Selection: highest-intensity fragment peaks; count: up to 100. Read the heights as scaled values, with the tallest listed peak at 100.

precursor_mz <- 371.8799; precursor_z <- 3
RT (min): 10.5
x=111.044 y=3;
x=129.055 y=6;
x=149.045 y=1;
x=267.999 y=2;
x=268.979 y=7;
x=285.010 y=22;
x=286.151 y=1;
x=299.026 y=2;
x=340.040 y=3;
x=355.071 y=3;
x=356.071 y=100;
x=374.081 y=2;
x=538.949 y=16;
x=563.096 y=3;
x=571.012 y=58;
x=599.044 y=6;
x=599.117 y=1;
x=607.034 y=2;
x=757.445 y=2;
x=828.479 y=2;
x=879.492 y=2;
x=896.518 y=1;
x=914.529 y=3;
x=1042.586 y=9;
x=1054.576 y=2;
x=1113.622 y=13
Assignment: REQRGLRQA
Reliability: probable, 90%
Theoretical neutral mass: 1112.6163 Da; Intensity explained: 7%; Bond coverage: 2 of 8; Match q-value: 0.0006; Protein: Mitotic interactor and substrate of PLK1 (MISP, Q8IVT2); Organism: Homo sapiens; Observed mass: 1112.618 Da
Peak identities: 286.15 b2, 828.48 y7, 879.49 b7-17, 896.52 b7, 1113.62 parent

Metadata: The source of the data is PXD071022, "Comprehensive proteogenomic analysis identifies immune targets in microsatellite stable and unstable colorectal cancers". The sample was obtained from Homo sapiens. Which protease was used? None; the peptides were measured undigested. Data were collected on Orbitrap Ascend.